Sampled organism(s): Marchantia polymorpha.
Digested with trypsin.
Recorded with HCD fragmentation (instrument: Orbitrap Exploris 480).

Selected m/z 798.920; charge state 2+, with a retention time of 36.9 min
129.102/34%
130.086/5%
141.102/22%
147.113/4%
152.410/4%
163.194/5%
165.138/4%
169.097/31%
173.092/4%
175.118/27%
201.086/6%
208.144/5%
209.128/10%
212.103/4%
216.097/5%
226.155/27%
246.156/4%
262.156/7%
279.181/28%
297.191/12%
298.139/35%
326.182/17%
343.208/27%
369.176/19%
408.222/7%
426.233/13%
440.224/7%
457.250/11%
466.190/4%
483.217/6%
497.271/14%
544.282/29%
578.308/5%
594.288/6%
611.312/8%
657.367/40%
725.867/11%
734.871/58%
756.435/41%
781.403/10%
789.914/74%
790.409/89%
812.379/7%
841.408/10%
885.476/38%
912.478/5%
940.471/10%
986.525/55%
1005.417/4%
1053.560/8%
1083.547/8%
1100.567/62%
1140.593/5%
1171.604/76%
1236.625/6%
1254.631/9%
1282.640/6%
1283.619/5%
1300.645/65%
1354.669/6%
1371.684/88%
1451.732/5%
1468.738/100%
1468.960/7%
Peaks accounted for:
m/z 141.102: internal PA-CO
m/z 169.097: internal PA
m/z 173.092: internal AE-CO
m/z 175.118: y1
m/z 201.086: internal AE
m/z 208.144: b2-H2O
m/z 209.128: b2-NH3
m/z 212.103: internal NP
m/z 216.097: internal NT
m/z 226.155: b2
m/z 246.156: y2
m/z 279.181: b3-H2O
m/z 297.191: b3
m/z 298.139: internal PAE
m/z 326.182: y3-NH3
m/z 343.208: y3
m/z 369.176: internal PAEA
m/z 408.222: b4-H2O
m/z 426.233: b4
m/z 440.224: y4-NH3
m/z 457.250: y4
m/z 483.217: internal PAEAN
m/z 497.271: b5
m/z 544.282: y5
m/z 594.288: b6-NH3
m/z 611.312: b6
m/z 657.367: y6
m/z 725.867: y14-H2O^2+
m/z 734.871: y14^2+
m/z 756.435: y7
m/z 789.914: precursor-H2O^2+
m/z 790.409: precursor-NH3^2+
m/z 841.408: b8
m/z 885.476: y8
m/z 912.478: a9
m/z 940.471: b9
m/z 986.525: y9
m/z 1053.560: b10
m/z 1083.547: y10-NH3
m/z 1100.567: y10
m/z 1140.593: b11
m/z 1171.604: y11
m/z 1236.625: b12-H2O
m/z 1254.631: b12
m/z 1282.640: y12-H2O
m/z 1283.619: y12-NH3
m/z 1300.645: y12
m/z 1354.669: y13-NH3
m/z 1371.684: y13
m/z 1468.738: y14
ID: KPAEANTEVLSNPAR
Posterior probability: 99%
Elemental formula: C67H113N21O24
Calculated mass: 1595.8267 Da
Species: Marchantia polymorpha
Measured neutral mass: 1595.825 Da
Residues whose order the peaks leave open: none